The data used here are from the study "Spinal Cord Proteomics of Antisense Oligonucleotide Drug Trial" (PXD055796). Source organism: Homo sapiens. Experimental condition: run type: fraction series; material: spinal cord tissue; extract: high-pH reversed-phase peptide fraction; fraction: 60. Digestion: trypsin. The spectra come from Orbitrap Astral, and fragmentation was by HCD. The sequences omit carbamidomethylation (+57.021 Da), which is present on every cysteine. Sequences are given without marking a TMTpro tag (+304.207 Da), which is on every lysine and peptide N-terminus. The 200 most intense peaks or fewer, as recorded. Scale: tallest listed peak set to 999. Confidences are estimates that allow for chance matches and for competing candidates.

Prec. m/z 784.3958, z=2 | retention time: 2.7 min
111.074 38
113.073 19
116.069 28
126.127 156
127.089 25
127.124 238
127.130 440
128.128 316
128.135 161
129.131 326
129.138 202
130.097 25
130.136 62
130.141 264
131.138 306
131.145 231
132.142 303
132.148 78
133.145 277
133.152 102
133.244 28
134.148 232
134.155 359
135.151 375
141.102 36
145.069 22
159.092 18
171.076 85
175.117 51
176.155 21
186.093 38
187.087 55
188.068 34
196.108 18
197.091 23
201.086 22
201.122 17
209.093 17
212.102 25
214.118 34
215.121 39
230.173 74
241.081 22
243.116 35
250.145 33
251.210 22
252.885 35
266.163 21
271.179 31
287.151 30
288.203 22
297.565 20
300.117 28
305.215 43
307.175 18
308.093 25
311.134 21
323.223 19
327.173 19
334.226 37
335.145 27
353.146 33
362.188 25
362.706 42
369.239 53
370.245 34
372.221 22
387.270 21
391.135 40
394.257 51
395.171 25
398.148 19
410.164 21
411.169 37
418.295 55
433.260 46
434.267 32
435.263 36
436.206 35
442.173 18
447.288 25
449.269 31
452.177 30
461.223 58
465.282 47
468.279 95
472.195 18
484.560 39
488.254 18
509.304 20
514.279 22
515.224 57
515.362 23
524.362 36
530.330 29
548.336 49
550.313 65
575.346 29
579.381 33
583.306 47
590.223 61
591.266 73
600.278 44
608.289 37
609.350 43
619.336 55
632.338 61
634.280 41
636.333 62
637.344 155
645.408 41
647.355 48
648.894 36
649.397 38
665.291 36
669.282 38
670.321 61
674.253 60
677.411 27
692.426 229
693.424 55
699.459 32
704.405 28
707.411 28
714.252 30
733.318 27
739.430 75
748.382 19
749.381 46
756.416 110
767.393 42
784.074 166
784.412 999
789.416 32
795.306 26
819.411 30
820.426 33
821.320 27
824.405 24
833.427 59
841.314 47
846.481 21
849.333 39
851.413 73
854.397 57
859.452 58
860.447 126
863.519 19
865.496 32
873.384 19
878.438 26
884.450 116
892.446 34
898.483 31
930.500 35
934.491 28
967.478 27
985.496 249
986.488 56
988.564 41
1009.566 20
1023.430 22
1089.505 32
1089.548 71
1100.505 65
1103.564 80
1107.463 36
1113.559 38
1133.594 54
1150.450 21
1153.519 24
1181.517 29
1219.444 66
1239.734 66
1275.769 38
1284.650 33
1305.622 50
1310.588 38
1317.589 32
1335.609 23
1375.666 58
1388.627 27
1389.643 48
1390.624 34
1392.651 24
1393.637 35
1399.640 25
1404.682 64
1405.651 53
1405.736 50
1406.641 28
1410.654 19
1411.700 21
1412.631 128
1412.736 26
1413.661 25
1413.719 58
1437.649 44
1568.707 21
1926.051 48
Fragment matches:
mz,ion
127.13,tag reporter
135.15,tag reporter
134.16,tag reporter
129.13,tag reporter
128.13,tag reporter
131.14,tag reporter
132.14,tag reporter
133.15,tag reporter
130.14,tag reporter
985.50,y9
127.12,tag reporter
134.15,tag reporter
131.15,tag reporter
129.14,tag reporter
128.14,tag reporter
126.13,tag reporter
133.15,tag reporter
468.28,b1
132.15,tag reporter
591.27,b8^2
1100.51,y10
130.14,tag reporter
1375.67,b10-H2O
461.22,b6^2
175.12,y1
647.36,y5
583.31,b2
305.22,intact tag
767.39,y6-NH3
271.18,y2-NH3
1181.52,b8
967.48,y9-H2O
824.41,y7-NH3
288.20,y2
387.27,y3
Best candidate: YDGSGHMEVLR
Confidence in the match: strong, 90%
Alternatives: nothing close
Modifications: only the fixed ones
Calculated mass: 1566.7785 Da
Explained intensity: 41%
Observed mass: 1566.777 Da
Residues whose order the peaks leave open: G3-H6, M7-E8